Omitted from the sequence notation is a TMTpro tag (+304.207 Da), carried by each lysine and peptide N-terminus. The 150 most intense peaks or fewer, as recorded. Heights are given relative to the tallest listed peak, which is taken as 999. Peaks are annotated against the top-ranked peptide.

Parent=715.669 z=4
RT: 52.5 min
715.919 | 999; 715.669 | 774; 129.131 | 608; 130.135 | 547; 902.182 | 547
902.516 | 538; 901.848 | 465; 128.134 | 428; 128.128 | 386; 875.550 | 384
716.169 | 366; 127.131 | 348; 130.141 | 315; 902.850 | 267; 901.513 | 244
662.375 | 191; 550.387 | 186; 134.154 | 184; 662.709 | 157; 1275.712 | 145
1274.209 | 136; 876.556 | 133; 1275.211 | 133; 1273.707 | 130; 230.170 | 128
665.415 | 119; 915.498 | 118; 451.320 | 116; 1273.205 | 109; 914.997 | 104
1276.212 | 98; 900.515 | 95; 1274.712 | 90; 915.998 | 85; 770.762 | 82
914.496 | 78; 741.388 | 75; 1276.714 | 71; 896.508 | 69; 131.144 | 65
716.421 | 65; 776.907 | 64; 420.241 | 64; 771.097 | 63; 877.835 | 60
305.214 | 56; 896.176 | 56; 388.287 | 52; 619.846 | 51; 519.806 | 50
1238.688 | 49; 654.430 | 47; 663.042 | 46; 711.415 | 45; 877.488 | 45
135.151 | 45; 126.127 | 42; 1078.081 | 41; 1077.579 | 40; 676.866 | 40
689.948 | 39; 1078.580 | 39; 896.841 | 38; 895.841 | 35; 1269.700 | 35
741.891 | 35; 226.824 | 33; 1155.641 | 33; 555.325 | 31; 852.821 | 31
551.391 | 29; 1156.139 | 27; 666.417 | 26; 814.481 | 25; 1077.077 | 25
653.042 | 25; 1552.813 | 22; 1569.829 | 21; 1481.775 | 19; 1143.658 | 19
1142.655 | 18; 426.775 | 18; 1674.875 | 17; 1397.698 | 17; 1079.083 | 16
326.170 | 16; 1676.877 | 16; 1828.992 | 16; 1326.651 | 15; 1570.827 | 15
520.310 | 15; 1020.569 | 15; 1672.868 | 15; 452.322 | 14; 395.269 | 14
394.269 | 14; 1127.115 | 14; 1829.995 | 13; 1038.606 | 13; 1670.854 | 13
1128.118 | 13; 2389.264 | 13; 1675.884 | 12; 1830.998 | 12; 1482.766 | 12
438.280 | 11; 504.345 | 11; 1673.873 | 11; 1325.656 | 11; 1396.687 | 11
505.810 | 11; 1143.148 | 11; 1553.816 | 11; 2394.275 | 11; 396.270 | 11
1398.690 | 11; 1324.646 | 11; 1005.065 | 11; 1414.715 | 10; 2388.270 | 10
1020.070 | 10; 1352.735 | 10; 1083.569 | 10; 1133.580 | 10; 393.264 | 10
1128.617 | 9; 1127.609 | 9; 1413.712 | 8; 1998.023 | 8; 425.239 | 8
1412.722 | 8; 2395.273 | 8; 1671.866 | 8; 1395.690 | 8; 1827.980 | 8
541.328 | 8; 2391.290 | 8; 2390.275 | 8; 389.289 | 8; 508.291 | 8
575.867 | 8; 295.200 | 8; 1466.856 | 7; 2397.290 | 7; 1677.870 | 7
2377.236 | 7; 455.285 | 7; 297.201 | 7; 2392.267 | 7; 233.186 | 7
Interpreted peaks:
451.320 → y1 +K
550.387 → y2 +V
665.415 → y3 +D
875.550 → y5 +PI
438.280 → y5^2+
654.430 → y6^2+ +K
689.948 → y7^2+ +A
541.328 → y9^3+ +NE
420.241 → b1 +D
426.775 → b2^2+ +K
455.285 → b3^2+ +G
1038.606 → b4 +E
519.806 → b4^2+
555.325 → b5^2+ +A
1238.688 → b6 +E
619.846 → b6^2+
1352.735 → b7 +N
676.866 → b7^2+
1481.775 → b8 +E
741.388 → b8^2+
1552.813 → b9 +A
776.907 → b9^2+
662.375 → b10^3+ +K
1155.641 → b13^2+ +PID
770.762 → b13^3+
711.415 → precursor-NH3^4+
715.669 → precursor^4+
326.170 → internal PID
425.239 → internal PIDV
504.345 → internal AK
305.214 → cleaved tag
126.127 → reporter
127.131 → reporter
128.128 → reporter
128.134 → reporter
129.131 → reporter
130.135 → reporter
130.141 → reporter
131.144 → reporter
134.154 → reporter
135.151 → reporter
452.322 → y1 13C
520.310 → b4^2+ 13C
551.391 → y2 13C
662.709 → b10^3+ 13C
663.042 → b10^3+ 13C2
666.417 → y3 13C
715.919 → precursor^4+ 13C
716.169 → precursor^4+ 13C2
716.421 → precursor^4+ 13C3
741.891 → b8^2+ 13C
771.097 → b13^3+ 13C
876.556 → y5 13C
1156.139 → b13^2+ 13C
1482.766 → b8 13C
1553.816 → b9 13C
First choice: DKGEAENEAKPIDVK (secure, 99%)
Elemental formula: C101[13C]28H215N23[15N]8O39
Calculated mass: 2858.6496 Da
Backbone bonds with an ion: 13 of 14
Observed mass: 2858.647 Da
Order not shown by the fragments: P11-I12

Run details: Digest: trypsin. Recorded on Orbitrap Fusion Lumos.